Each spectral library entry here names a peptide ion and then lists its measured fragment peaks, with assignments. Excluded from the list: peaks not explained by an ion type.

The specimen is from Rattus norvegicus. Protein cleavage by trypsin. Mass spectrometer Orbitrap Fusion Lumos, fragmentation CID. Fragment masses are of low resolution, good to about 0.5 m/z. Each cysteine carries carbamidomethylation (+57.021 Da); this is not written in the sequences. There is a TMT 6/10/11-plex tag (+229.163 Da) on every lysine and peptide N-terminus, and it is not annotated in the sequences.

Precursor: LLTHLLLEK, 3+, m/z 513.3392
347.81 = 0.472 b4²⁺
376.29 = 0.224 y1
377.24 = 0.026 y1 iso1
404.38 = 1.000 b5²⁺
422.82 = 0.031 y5²⁺
460.87 = 0.903 b6²⁺
487.27 = 0.021 y2-H2O
491.40 = 0.021 y6²⁺
505.27 = 0.369 y2
506.22 = 0.053 y2 iso1
507.32 = 0.120 precursor-H2O³⁺
517.37 = 0.024 b7²⁺
557.36 = 0.043 b3
581.85 = 0.186 b8²⁺
618.41 = 0.479 y3
619.38 = 0.094 y3 iso1
694.44 = 0.171 b4
695.41 = 0.039 b4 iso1
731.47 = 0.280 y4
732.43 = 0.072 y4 iso1
807.51 = 0.023 b5
844.52 = 0.029 y5
Posterior probability: 99%

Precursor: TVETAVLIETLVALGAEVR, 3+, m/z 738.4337
274.22 = 0.084 y2
403.26 = 0.088 y3
404.22 = 0.024 y3 iso1
474.26 = 0.223 y4
475.21 = 0.073 y4 iso1
513.19 = 0.028 y5-H2O
528.85 = 0.087 b8²⁺
531.31 = 0.750 y5
532.29 = 0.148 y5 iso1
635.06 = 0.210 b10-H2O²⁺
644.24 = 0.273 y6 or b10²⁺
691.61 = 0.598 b11-H2O²⁺
700.43 = 0.081 b11²⁺
715.40 = 0.151 y7
716.55 = 0.030 y7 iso1
750.20 = 0.598 b12²⁺
785.38 = 0.762 b13²⁺
814.48 = 0.143 y8
815.45 = 0.060 y8 iso1
842.31 = 1.000 b14²⁺
870.78 = 0.599 b15²⁺
906.32 = 0.293 b16²⁺
927.52 = 0.018 y9
943.61 = 0.049 b7
970.80 = 0.095 b17²⁺
1020.03 = 0.078 b18²⁺
Posterior probability: 99%

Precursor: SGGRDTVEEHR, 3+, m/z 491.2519
175.16 = 0.099 y1
312.17 = 0.394 y2
351.78 = 0.126 b5²⁺
441.22 = 0.071 y3
485.41 = 0.297 precursor-H2O³⁺
516.23 = 0.140 b8²⁺
570.17 = 0.052 y4
580.93 = 1.000 b9²⁺
649.49 = 0.420 b10²⁺
770.42 = 0.045 y6
Posterior probability: 99%